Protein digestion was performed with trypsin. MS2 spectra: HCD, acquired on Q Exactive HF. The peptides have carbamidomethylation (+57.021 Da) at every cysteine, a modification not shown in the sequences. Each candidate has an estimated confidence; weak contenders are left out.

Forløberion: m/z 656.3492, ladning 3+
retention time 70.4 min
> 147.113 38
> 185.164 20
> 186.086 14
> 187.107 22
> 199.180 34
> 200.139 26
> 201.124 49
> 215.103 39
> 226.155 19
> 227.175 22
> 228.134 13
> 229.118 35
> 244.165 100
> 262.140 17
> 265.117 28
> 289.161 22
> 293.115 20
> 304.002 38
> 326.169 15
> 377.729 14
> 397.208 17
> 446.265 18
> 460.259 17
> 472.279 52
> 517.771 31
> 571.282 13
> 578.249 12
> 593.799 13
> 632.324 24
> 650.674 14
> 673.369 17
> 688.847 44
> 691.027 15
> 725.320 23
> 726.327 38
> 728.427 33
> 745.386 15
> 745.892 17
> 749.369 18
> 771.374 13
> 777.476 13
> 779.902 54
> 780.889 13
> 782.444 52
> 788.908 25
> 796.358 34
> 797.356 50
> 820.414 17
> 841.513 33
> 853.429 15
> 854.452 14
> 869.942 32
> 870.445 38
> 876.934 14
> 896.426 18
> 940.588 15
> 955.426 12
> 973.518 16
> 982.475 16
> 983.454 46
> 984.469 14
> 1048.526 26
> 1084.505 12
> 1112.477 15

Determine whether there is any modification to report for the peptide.
Modifications to report: none.

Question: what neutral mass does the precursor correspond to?
The expression (m/z − 1.00728) × 3 evaluates to 1966.026 Da.

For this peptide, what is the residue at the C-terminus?
Lysine, i.e. K.

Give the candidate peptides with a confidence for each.
IIDRNGIHDLDNISFPK (prob. 99%)

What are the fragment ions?
y_1 +K	147.113
y_2 +P	244.165
y_7	820.414
y_9 +DL	1048.526
b_2 +II	227.175
b_7	782.444
b_8^2 +H	460.259
b_9^2 +D	517.771
b_12^2 +LDN	688.847
b_13^2 +I	745.386
b_14^2 +S	788.908
y_2-18	226.155
b_14-18^2	779.902
b_15-18^2	853.429
a_2	199.180
prec-17^3	650.674
b_13^2 isotope	745.892

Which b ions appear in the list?
b2, b7, b8, b9, b12, b13 and b14.

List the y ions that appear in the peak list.
y1, y2, y7 and y9.